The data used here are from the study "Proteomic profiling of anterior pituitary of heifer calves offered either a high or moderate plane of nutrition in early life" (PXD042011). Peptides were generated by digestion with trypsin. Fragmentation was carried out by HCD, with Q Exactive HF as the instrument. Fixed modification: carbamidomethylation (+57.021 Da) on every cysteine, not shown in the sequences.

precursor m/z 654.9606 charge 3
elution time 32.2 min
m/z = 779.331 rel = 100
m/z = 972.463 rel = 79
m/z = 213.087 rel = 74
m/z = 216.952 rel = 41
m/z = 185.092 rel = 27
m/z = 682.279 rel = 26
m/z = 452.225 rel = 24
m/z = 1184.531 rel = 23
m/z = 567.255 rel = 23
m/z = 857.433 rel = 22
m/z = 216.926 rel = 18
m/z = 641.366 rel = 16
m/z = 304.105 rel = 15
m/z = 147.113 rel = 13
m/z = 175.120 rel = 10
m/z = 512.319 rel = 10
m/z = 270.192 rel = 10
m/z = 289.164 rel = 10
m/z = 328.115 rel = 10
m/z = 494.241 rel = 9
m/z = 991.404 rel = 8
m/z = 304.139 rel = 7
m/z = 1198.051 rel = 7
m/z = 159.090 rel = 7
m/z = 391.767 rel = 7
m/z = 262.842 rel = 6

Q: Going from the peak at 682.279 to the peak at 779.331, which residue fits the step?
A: The difference is 97.052, which corresponds to proline (P), residue mass 97.053.

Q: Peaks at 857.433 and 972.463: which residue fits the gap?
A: Gap: 115.030 | Match: aspartate (D) | Residue mass: 115.027

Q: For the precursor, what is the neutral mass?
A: By the relation M = (m/z − 1.00728) × 3, M is 1961.860 Da.

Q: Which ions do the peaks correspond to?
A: {"y1": 175.120, "y3": 289.164, "y4": 452.225, "y5": 567.255, "y6": 682.279, "y7": 779.331, "y9": 991.404, "b2": 270.192, "b4": 512.319, "b5": 641.366, "b7": 857.433, "b8": 972.463, "b10": 1184.531, "int(DP-CO)": 185.092, "int(DP)": 213.087, "int(DDP)": 328.115}

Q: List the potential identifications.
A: IRLEETDDPDPDDYGGR
Probability: 0.99
Also possible: n/a

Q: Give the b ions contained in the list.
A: b2, b4, b5, b7, b8 and b10.